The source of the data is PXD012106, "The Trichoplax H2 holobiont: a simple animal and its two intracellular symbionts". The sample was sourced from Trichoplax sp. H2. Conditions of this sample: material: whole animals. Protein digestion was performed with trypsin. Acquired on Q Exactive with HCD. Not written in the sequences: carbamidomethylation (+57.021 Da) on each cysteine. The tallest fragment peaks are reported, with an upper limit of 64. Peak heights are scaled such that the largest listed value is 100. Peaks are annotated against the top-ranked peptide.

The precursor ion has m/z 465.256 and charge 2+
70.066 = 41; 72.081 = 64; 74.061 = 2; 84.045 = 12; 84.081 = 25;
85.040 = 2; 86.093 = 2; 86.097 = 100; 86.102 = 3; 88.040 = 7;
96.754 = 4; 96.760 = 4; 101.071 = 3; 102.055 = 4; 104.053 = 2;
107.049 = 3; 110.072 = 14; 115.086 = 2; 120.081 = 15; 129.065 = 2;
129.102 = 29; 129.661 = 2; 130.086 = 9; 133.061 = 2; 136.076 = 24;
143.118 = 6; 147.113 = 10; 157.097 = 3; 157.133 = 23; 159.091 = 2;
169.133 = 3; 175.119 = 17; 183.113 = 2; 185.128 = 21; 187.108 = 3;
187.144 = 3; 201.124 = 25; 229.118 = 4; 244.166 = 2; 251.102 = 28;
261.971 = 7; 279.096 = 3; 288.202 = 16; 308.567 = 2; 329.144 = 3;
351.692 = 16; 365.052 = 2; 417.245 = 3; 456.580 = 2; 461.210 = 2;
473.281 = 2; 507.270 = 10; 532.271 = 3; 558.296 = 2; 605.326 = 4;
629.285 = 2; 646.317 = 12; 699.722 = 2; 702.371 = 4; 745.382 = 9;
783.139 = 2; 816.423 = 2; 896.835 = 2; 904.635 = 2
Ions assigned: 175.119 [y(1)] | 288.202 [y(2)] | 417.245 [y(3)] | 532.271 [y(4)] | 646.317 [y(5)] | 745.382 [y(6)] | 816.423 [y(7)] | 185.128 [b(2)] | 629.285 [y(5)-NH3] | 157.133 [a(2)] | 329.144 [int(VND)] | 72.081 [imm. V] | 84.045 [imm. E-H2O] | 86.097 [imm. L/I] | 88.040 [imm. D] | 102.055 [imm. E]
Plausible peptides:
1) LAVNDELR 99%
Share of listed intensity explained: 46% | Backbone bonds with an ion: 7 of 7 | Precursor neutral mass: 928.497 Da